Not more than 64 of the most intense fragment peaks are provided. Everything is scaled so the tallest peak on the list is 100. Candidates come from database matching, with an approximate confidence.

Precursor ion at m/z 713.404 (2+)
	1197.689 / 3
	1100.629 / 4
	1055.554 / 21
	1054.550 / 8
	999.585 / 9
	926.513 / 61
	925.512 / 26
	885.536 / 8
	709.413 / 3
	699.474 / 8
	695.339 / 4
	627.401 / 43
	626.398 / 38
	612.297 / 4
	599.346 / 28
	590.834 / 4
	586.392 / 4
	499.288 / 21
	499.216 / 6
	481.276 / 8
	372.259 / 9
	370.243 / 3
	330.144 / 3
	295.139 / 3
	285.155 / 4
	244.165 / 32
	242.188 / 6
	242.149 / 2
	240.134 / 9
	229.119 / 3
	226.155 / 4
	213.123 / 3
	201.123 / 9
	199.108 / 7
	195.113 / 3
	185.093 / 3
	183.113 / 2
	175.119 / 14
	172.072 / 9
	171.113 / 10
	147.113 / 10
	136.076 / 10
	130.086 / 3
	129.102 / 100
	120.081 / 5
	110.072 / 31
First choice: IDPTNGEITLKPK
Reliability: 99%
Mods: none
Molecular formula: C63H108N16O21
Calculated monoisotopic mass: 1424.7875 Da
Share of listed intensity explained: 42%
Observed mass: 1424.793 Da
Matched peaks: y1-H2O 129.102, y2 244.165, y11^2 599.346, y1 147.113, y9 999.585, a2 201.123, y3 372.259, y8 885.536, b10 1054.550, y6 699.474, int PTNGE 499.216, y2-H2O 226.155, y10 1100.629, int PTNGEI 612.297, y11-NH3^2 590.834, y5 586.392, b2 229.119, y1-NH3 130.086, y11 1197.689
Probable second peptide in the scan: AGLKEPSDPLVAAR, 2+, precursor 712.40. Ions: y1 175.119, b3 242.149, b4 370.243, b5 499.288, y6 626.398, y9 925.512

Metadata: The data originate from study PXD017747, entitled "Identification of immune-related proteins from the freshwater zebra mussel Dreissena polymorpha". Organism: Dreissena polymorpha. Protein digestion was performed with trypsin. Mass spectrometer: Q Exactive HF.